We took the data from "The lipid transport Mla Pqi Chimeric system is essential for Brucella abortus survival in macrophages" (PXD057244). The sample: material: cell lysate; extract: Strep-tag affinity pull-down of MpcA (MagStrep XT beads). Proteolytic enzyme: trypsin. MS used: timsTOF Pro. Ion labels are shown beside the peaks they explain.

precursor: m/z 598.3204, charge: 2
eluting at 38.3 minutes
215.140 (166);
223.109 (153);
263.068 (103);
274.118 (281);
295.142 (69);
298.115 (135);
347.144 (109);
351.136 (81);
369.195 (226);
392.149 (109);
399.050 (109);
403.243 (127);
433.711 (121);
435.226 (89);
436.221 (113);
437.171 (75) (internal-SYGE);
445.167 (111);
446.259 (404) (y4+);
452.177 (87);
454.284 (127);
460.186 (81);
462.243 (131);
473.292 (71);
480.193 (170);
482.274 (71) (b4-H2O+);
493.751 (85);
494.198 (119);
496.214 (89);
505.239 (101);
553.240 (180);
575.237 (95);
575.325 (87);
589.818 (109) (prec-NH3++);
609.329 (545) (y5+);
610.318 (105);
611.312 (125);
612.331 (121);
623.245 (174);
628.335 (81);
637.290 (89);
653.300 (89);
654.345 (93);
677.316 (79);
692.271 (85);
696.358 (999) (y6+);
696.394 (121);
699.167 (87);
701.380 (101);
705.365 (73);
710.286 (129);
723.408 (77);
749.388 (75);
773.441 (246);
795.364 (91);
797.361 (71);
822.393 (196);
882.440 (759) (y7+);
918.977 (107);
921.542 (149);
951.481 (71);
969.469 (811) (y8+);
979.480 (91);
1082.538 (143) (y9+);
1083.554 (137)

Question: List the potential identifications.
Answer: ILSWSYGEIK
P(correct): 0.99

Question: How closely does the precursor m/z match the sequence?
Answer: The theoretical value, m/z 598.3215, yields a relative error of -1.9 ppm.

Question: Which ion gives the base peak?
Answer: For m/z 696.358, the assignment is y6+: the last 6 residues (SYGEIK), charge 1+.

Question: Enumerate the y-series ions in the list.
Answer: y4, y5, y6, y7, y8 and y9.

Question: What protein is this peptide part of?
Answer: DNA-directed RNA polymerase subunit beta' (rpoC, Q57CP9), residues 31 to 40.